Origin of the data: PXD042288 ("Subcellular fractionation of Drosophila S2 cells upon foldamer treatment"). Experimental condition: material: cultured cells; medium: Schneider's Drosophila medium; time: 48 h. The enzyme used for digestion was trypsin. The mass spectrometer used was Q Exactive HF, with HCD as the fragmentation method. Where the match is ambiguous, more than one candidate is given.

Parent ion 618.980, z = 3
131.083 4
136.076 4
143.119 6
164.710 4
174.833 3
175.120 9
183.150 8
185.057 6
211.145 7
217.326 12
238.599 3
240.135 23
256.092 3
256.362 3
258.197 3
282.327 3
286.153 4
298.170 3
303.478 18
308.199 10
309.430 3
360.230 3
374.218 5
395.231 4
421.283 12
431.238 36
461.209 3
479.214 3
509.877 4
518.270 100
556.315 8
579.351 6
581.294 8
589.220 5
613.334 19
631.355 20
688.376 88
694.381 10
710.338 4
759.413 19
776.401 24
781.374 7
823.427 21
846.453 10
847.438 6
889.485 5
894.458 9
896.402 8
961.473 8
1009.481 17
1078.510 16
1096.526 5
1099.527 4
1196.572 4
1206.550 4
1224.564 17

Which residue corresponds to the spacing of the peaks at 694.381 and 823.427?
They sit 129.046 apart, and that matches glutamate (E) (residue mass 129.043).

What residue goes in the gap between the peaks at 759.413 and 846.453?
Spacing 87.040 -> serine (S), residue mass 87.032.

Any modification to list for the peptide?
The answer is no.

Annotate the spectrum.
175.120 is y1, 374.218 is y3, 431.238 is y4, 518.270 is y5, 631.355 is y6, 688.376 is y7, 759.413 is y8, 846.453 is y9, 961.473 is y10, 211.145 is b2, 308.199 is b3, 421.283 is b4, 579.351 is b6, 694.381 is b7, 823.427 is b8, 894.458 is b9, 1009.481 is b10, 1096.526 is b11, 1224.564 is b13, 286.153 is y2-NH3, 1078.510 is b11-H2O, 183.150 is a2, 395.231 is internal PPIS, 581.294 is internal PPISAD

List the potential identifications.
LPPISADEADSAGISGAQR
Confidence: 99%
Next best: none

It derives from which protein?
ATP-citrate synthase (Q6AWP8), residues 477 to 495 (other genes whose proteins hold it: 1).